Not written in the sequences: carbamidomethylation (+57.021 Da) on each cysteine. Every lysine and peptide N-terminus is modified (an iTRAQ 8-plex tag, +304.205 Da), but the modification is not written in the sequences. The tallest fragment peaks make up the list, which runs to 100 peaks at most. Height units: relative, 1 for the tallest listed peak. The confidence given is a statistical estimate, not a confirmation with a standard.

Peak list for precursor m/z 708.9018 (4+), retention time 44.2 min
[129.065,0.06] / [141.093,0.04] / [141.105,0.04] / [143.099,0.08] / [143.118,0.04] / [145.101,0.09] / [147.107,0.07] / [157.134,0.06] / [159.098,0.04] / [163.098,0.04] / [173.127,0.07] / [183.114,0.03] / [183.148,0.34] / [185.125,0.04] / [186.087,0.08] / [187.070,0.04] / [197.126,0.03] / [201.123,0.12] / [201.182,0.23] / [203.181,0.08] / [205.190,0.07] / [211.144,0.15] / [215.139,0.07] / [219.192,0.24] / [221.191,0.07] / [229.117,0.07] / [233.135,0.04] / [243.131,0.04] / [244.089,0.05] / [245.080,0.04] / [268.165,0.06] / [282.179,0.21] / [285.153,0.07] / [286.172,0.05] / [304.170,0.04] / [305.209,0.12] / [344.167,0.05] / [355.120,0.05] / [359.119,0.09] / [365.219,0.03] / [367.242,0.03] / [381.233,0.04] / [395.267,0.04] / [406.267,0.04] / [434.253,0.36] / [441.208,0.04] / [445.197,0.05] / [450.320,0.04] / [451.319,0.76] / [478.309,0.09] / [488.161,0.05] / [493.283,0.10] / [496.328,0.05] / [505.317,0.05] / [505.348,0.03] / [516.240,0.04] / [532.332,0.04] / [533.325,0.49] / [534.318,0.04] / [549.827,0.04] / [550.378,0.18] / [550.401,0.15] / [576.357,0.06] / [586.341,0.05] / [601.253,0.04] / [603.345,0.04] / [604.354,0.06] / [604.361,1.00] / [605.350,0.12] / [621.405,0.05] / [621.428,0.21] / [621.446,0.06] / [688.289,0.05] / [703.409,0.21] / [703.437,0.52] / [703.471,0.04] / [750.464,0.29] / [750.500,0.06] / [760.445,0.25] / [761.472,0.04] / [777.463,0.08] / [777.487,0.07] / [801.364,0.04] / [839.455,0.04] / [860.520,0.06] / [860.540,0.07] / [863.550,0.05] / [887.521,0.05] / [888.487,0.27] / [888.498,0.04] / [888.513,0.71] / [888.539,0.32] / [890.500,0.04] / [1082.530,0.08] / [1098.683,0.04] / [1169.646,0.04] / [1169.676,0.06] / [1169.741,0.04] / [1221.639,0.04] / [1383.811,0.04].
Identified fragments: b3 604.361 | y1 451.319 | b6 888.513 | b4 703.437 | b2 533.325 | b1 434.253 | internal PI-28 183.148 | y4 750.464 | b5 760.445 | internal PIA 282.179 | y3 621.428 | y2 550.378 | internal PI 211.144 | internal TV 201.123 | internal DAGD 359.119 | internal GQ 186.087 | internal TV-28 173.127 | internal VGQ 285.153 | internal VE 229.117 | internal IT 215.139 | a3 576.357 | b9 1169.676 | internal AG 129.065 | y5 863.550 | b3-18 586.341 | a1 406.267 | y9 1221.639 | internal PIAI 395.267 | b11 1383.811 | internal DA 187.070 | internal TV-18 183.114 | internal IT-18 197.126
Ranked matches:
* EVAVGQPIAITVEDAGDIEAVK, probability 0.99
Modified residues: only the fixed ones
Calculated monoisotopic mass: 2831.5742 Da
Precursor mass error: +1.4 ppm
Intensity explained: 58%
Precursor neutral mass: 2831.578 Da
Order taken from the database: P7-A9, I10-T11, V12-E13, D14-D17

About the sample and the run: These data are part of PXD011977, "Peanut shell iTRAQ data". The sample derives from Arachis hypogaea. Experimental condition: run type: fraction series; material: shell; extract: high-pH reversed-phase peptide fraction; itraq channels: mixed treatment conditions. Digestion was done with trypsin. Acquisition instrument: TripleTOF 5600.